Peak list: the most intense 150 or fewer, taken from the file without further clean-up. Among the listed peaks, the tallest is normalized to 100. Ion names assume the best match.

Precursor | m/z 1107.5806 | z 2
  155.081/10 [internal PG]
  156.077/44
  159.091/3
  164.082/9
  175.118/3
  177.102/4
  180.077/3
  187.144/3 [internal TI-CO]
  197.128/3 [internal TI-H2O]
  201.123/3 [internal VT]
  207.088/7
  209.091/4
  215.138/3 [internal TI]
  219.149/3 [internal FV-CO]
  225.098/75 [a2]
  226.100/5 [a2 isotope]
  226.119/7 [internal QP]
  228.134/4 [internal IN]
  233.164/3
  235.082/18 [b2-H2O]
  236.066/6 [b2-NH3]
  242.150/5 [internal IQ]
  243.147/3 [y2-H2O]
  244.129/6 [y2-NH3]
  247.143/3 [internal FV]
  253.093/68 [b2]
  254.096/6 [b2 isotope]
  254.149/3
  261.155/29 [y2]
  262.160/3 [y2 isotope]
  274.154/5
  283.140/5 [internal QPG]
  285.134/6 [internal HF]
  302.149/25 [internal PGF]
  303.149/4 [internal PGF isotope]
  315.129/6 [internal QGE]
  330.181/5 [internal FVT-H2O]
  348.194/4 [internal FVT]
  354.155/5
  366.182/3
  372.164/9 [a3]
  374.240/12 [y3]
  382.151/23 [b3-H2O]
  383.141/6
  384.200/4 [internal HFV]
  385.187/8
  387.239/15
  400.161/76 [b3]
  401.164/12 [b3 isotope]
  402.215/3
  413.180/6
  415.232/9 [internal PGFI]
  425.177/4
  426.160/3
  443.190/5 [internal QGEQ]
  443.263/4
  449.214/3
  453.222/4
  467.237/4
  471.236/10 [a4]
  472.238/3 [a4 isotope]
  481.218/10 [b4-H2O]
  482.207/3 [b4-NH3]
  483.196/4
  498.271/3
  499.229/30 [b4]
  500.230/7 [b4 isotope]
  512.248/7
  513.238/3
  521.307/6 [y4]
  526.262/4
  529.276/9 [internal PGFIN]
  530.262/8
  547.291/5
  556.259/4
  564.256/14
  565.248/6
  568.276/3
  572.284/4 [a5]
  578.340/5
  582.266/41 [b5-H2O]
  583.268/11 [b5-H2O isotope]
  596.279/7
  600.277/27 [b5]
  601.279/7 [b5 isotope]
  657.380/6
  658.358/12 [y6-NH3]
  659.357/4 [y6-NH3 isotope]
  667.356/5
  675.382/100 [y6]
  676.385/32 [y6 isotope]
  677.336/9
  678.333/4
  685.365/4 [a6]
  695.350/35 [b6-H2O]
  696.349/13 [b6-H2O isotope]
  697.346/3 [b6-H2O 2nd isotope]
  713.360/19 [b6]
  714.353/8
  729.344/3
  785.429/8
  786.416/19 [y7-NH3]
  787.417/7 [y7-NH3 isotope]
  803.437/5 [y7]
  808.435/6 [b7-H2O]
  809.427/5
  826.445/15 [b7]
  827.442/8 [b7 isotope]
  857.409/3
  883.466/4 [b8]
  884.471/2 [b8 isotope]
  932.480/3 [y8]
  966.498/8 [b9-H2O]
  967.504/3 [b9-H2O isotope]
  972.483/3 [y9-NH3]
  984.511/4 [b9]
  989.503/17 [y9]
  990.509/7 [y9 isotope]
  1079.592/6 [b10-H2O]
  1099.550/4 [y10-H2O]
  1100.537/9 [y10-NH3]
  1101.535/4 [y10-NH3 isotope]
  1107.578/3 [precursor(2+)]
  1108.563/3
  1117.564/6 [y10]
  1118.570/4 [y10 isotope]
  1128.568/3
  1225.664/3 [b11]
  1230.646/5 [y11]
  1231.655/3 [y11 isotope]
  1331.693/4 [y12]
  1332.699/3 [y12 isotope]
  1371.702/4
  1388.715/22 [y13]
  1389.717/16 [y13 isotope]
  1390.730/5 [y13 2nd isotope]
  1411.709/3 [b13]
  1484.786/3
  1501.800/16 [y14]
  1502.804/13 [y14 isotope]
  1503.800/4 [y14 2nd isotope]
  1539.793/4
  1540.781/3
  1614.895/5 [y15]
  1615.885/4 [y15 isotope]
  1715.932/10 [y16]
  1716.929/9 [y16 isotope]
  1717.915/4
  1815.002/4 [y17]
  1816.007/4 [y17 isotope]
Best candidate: N[+0.9840]HFVTILGTIQGEQPGFINK
Conf.: almost certain
Mods: deamidation on N1
Monoisotopic mass: 2213.1481 Da
Error: -0.6 ppm
Protein: Outer membrane protein Slp (slp, P37194)
Location: 109-128

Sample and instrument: The sample material stems from Escherichia coli. The enzyme used for digestion was trypsin. Mass spectrometer: Q Exactive. Fragmentation method: HCD.